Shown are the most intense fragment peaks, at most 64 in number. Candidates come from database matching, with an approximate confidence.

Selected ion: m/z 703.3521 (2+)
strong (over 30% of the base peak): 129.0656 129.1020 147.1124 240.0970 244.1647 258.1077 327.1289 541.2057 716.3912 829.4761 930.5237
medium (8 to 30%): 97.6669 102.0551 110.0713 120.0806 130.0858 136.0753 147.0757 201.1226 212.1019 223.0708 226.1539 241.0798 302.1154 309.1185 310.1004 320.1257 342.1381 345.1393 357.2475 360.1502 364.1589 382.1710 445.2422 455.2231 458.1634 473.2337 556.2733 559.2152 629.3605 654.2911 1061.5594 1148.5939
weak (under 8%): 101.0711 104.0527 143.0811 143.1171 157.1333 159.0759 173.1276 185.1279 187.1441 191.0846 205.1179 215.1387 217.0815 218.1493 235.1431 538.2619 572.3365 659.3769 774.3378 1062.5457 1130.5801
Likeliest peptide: EQSMTISGGSALPK
Probability correct: 99%
Alternative assignments: none
Chemical formula: C58H100N16O22S
Theoretical neutral mass: 1404.6919 Da
Error: -1.6 ppm
Matched intensity: 67%
Bonds covered: 10 of 13
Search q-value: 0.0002
Neutral mass: 1404.690 Da
Stretches of unproven order: E1-Q2, G9-A11
Matched peaks: {"101.0711": "immonium Q", "102.0551": "a1", "104.0527": "immonium M", "129.1020": "y1-H2O", "130.0858": "y1-NH3", "147.1124": "y1", "157.1333": "int AL-CO", "159.0759": "int SA", "173.1276": "int IS-CO", "185.1279": "int AL", "187.1441": "int TI-CO", "201.1226": "int IS", "215.1387": "int TI", "226.1539": "y2-H2O", "240.0970": "b2-H2O", "241.0798": "b2-NH3", "244.1647": "y2", "258.1077": "b2", "302.1154": "int SMT-H2O", "320.1257": "int SMT", "327.1289": "b3-H2O", "345.1393": "b3", "357.2475": "y3", "559.2152": "b5-H2O", "572.3365": "y6", "629.3605": "y7", "716.3912": "y8", "829.4761": "y9", "930.5237": "y10", "1061.5594": "y11", "1130.5801": "y12-H2O", "1148.5939": "y12"}

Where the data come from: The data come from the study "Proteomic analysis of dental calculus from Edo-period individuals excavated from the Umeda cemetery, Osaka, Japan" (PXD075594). Conditions of this sample: organism: Homo sapiens; material: dental calculus (archaeological). Proteins were subjected to digestion with trypsin. Data were collected with HCD fragmentation on Q Exactive Plus.